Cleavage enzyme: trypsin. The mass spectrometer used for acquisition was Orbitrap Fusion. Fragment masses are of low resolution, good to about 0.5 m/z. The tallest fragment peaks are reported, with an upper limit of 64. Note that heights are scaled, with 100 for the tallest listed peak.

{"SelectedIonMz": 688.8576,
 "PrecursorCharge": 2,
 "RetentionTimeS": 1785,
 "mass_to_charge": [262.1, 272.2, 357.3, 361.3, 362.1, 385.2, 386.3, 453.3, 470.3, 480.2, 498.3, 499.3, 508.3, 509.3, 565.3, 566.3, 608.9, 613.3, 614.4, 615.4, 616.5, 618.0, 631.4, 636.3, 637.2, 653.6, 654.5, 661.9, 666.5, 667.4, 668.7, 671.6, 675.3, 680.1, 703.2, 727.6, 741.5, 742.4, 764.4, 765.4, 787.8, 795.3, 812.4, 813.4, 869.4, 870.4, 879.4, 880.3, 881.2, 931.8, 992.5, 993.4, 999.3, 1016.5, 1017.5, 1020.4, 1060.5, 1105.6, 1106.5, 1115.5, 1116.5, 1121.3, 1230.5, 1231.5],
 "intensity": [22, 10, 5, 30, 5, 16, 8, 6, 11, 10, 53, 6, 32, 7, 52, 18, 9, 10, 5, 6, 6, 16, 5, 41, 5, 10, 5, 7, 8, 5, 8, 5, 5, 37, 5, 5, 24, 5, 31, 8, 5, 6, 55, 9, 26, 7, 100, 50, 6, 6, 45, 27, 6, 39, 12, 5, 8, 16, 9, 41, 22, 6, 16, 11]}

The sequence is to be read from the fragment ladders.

Neutral mass 1375.701 Da (precursor m/z 688.8576, 2+).

Starting from water plus a proton (19.018), the y series reads from the C-terminus:
y2 262.1: +243.1 = possibly D + K/Q, or E + N, or G + W, or R + S
y3 361.3: +99.2 = V
y4 508.3: +147.0 = F
y5 565.3: +57.0 = G
y6 636.3: +71.0 = A
y7 764.4: +128.1 = K/Q
y8 879.4: +115.0 = D
y9 992.5: +113.1 = L/I
y10 1105.6: +113.1 = L/I
Beyond the last y ion, up to the whole peptide (MH+): 271.1 = possibly D + R

b-ion ladder, read starting at the N-terminus, from a single proton (1.007):
b(n) 272.2: +271.2 = possibly D + R
b(n) 385.2: +113.0 = L/I
b(n) 498.3: +113.1 = L/I
b(n) 613.3: +115.0 = D
b(n) 741.5: +128.2 = K/Q
b(n) 812.4: +70.9 = A
b(n) 869.4: +57.0 = G
b(n) 1016.5: +147.1 = F
b(n) 1115.5: +99.0 = V
b(n) 1230.5: +115.0 = D
Whole peptide (MH+, less water) minus the last b ion: 128.2 = K/Q

So far the sequence reads [gap 271.2]LLD(K/Q)AGFVD(K/Q), with masses in place of the unread parts. L = Leu or Ile.

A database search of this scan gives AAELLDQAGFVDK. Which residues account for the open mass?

AAE weighs 271.117, for the gap of 271.2.
The whole peptide comes to 1375.698 Da, against 1375.701 measured.

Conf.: high
Labelled peaks:
262.1 → y2
272.2 → b3
357.3 → a4
361.3 → y3
362.1 → y3 isotope
385.2 → b4
470.3 → a5
480.2 → b5-H2O
498.3 → b5
499.3 → b5 isotope
508.3 → y4
509.3 → y4 isotope
565.3 → y5
566.3 → y5 isotope
608.9 → y11-H2O++
613.3 → b6
614.4 → b6 isotope
618.0 → y11++
636.3 → y6
637.2 → y6 isotope
653.6 → y12++
680.1 → precursor-H2O++
741.5 → b7
742.4 → b7 isotope
764.4 → y7
765.4 → y7 isotope
795.3 → b8-NH3
812.4 → b8
813.4 → b8 isotope
869.4 → b9
870.4 → b9 isotope
879.4 → y8
880.3 → y8 isotope
992.5 → y9
993.4 → y9 isotope
1016.5 → b10
1017.5 → b10 isotope
1105.6 → y10
1106.5 → y10 isotope
1115.5 → b11
1116.5 → b11 isotope
1230.5 → b12
1231.5 → b12 isotope